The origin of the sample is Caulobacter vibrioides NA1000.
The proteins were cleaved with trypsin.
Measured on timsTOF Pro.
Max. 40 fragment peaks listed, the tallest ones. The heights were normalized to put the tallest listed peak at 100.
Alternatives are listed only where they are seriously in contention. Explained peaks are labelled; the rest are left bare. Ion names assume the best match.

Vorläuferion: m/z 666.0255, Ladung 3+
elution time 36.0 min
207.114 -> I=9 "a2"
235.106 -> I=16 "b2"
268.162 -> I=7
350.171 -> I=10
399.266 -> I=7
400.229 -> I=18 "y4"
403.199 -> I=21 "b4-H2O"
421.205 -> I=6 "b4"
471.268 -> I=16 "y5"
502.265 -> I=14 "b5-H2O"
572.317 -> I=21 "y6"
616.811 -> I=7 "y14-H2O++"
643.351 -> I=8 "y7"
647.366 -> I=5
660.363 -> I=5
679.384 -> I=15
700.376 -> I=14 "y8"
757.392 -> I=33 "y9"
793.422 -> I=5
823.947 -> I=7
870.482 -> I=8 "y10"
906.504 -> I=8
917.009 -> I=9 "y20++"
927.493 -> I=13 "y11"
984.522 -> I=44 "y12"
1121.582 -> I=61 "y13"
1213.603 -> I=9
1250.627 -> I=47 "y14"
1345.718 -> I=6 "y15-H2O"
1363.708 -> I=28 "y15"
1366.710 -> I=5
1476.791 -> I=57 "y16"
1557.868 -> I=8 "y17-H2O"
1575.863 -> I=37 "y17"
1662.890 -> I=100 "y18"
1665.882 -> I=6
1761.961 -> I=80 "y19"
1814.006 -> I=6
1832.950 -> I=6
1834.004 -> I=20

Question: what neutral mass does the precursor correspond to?
1995.055 Da [(m/z − 1.00728) × 3].

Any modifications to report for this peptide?
No modification to report.

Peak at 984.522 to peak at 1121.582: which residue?
Spacing 137.060 -> histidine (H), residue mass 137.059.

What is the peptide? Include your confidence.
YAVSVIIEHGGLGGATAGAPR (prob. 99%)

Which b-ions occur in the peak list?
b2 and b4.

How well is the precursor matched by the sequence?
The error is +0.4 ppm, given a calculated m/z of 666.0252.

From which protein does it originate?
Cell elongation specific D,D-transpeptidase (CCNA_01615, A0A0H3C8J0), residues 591 to 611.